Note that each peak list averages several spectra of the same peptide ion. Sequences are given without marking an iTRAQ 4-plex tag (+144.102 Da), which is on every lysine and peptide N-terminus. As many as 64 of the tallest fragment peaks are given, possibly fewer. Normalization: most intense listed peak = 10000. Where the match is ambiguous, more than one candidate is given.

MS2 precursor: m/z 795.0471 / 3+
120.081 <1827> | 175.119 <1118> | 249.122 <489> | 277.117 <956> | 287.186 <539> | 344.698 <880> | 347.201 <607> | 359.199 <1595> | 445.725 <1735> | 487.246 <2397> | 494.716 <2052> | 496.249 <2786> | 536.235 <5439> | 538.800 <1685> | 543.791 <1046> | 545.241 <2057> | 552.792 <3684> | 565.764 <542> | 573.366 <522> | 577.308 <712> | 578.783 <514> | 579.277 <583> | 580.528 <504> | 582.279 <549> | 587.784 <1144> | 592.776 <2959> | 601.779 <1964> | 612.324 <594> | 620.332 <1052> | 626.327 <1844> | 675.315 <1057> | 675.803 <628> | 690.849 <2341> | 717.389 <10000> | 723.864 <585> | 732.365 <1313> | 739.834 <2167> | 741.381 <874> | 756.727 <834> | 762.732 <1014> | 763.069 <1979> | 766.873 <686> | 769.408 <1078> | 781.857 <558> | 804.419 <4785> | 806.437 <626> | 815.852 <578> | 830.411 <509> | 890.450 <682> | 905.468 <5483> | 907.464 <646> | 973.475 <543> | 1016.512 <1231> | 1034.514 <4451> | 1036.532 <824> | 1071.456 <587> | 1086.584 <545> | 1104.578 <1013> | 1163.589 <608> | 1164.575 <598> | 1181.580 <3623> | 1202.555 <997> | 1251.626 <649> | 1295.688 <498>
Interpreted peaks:
- 175.119: y1 +R
- 347.201: y3 +AT
- 620.332: y6 +SSV
- 717.389: y7 +P
- 359.199: y7^2
- 804.419: y8 +S
- 905.468: y9 +T
- 1034.514: y10 +E
- 1181.580: y11 +F
- 494.716: b6^2
- 545.241: b7^2 +T
- 1202.555: b8 +L
- 601.779: b8^2
- 675.315: b9^2 +F
- 739.834: b10^2 +E
- 1016.512: y10-H2O
- 573.366: b3-H3PO4
- 287.186: b3-H3PO4^2
- 344.698: b4-H3PO4^2
- 890.450: b6-H3PO4
- 445.725: b6-H3PO4^2
- 1071.456: b7-H2O
- 496.249: b7-H3PO4^2
- 536.235: b7-H2O^2
- 1104.578: b8-H3PO4
- 552.792: b8-H3PO4^2
- 592.776: b8-H2O^2
- 626.327: b9-H3PO4^2
- 690.849: b10-H3PO4^2
- 741.381: b11-H3PO4^2
- 781.857: b11-NH3^2
- 249.122: int. FE-CO
- 277.117: int. FE
- 120.081: imm F
Match: S(+79.97)KSDSDTLFETSPSSVATR
Certainty: 65%
Runners-up: SKS(+79.97)DSDTLFETSPSSVATR, probability 30%
Localization is not certain.

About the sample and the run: The sample analysed here came from Mus musculus. Fragmented using HCD.